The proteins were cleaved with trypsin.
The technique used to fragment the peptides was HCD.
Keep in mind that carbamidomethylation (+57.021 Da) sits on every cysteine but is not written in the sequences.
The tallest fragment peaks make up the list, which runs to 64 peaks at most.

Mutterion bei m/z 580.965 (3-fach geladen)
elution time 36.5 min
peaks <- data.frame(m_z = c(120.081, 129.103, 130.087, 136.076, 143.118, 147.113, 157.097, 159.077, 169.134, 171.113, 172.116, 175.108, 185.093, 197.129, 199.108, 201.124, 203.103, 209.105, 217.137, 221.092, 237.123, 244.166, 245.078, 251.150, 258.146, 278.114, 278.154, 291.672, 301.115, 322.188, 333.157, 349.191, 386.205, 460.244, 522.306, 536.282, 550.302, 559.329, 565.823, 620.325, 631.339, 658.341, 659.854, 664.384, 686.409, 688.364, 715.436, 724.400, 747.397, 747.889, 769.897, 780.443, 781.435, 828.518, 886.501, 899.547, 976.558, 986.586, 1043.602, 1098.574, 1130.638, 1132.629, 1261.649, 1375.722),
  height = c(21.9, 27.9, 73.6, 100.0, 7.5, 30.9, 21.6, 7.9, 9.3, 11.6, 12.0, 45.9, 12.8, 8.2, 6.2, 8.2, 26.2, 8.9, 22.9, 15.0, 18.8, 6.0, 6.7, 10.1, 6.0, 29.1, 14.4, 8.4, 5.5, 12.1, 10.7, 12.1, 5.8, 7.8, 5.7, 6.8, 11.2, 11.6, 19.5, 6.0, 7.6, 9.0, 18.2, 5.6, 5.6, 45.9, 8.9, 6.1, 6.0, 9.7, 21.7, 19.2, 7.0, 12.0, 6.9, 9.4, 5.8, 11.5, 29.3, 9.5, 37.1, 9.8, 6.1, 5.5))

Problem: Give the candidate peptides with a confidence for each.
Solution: TTYGGMSGSAIRPIAMK
Confidence: almost certain

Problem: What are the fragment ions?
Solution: 147.113 is y1 +K, 278.154 is y2 +M, 349.191 is y3 +A, 559.329 is y5 +PI, 715.436 is y6 +R, 828.518 is y7 +I, 899.547 is y8 +A, 986.586 is y9 +S, 1043.602 is y10 +G, 522.306 is y10^2+, 1130.638 is y11 +S, 565.823 is y11^2+, 631.339 is y12^2+ +M, 659.854 is y13^2+ +G, 1375.722 is y14 +G, 688.364 is y14^2+, 769.897 is y15^2+ +Y, 203.103 is b2 +TT, 129.103 is y1-H2O, 130.087 is y1-NH3, 185.093 is b2-H2O, 175.108 is a2, 159.077 is int. SA, 221.092 is int. YG, 278.114 is int. YGG, 136.076 is immonium Y